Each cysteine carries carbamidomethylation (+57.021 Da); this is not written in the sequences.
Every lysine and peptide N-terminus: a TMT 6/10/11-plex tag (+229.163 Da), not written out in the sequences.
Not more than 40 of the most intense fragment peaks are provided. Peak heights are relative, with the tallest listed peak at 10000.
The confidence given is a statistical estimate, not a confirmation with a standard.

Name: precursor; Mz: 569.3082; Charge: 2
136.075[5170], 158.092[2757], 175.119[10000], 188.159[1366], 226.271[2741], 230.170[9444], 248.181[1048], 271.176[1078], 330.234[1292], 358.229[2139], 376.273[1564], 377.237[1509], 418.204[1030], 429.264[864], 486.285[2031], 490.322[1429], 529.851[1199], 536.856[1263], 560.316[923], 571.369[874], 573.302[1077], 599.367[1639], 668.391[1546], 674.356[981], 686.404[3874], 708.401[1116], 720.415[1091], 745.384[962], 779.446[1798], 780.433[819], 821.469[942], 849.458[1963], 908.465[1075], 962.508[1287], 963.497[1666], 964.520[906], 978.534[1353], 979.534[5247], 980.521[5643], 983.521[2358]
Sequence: FLTEQDR (confidence 0.80)
Measured neutral mass: 1136.602 Da
Fragment matches: 158.092 y1-NH3, 175.119 y1, 230.170 whole tag, 377.237 b1, 418.204 y3, 490.322 b2, 720.415 b4, 963.497 b6

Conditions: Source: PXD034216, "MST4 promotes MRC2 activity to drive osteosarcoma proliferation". The origin of the sample is Homo sapiens. Recorded for this sample: strain: SaOS-2; material: osteosarcoma cells; tmt mix: MST4 overexpression and empty vector control, three replicates each. Protein cleavage by trypsin. Instrument and fragmentation method: Orbitrap Fusion, HCD.